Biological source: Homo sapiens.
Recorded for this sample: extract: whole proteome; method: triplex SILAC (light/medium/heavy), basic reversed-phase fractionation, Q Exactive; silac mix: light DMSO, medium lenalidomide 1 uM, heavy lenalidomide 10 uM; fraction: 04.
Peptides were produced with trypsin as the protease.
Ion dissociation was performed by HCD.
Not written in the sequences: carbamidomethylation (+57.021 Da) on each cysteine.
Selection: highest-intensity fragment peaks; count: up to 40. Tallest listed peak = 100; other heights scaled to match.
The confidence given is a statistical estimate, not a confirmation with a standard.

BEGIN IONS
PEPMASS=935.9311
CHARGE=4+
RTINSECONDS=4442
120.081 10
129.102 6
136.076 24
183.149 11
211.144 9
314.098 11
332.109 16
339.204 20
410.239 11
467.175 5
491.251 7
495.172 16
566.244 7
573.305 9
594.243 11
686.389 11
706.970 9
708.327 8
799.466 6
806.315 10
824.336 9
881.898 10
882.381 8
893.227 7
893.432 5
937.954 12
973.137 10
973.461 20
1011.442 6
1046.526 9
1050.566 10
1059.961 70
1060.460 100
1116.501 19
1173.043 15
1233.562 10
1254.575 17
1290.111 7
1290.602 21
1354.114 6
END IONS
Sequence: N[Deamidated]SEYVTEPIQAYIIPSGDAHQSEYIAPCDCRR
Assignment confidence: 0.90
Could also be: none
Formula: C160H242N44O56S2; Monoisotopic mass: 3739.6883 Da; Precursor error: +1.9 ppm; Matched intensity: 83%; Protein: Xaa-Pro aminopeptidase 1 (XPNPEP1, Q9NQW7); Residues: 19-50; Species: Homo sapiens; Observed mass: 3739.695 Da
Fragment annotation:
| m/z | ion |
|---|---|
| 136.076 | immonium Y |
| 183.149 | PI-CO internal |
| 211.144 | PI internal |
| 314.098 | b3-H2O+ |
| 332.109 | b3+ |
| 339.204 | PIQ internal |
| 410.239 | PIQA internal |
| 467.175 | a4+ |
| 491.251 | y3+ |
| 495.172 | b4+ |
| 566.244 | a5+ |
| 573.305 | PIQAY internal |
| 594.243 | b5+ |
| 686.389 | PIQAYI internal |
| 706.970 | y18+++ |
| 806.315 | b7-H2O+ |
| 824.336 | b7+ |
| 881.898 | y14++ |
| 973.137 | y25+++ |
| 1011.442 | y17++ |
| 1059.961 | y18++ |
| 1060.460 | y18++ iso1 |
| 1116.501 | y19++ |
| 1173.043 | y20++ |
| 1233.562 | b11+ |
| 1254.575 | y21++ |
| 1290.111 | y22++ |
| 1290.602 | y22++ iso1 |
| 1354.114 | y23++ |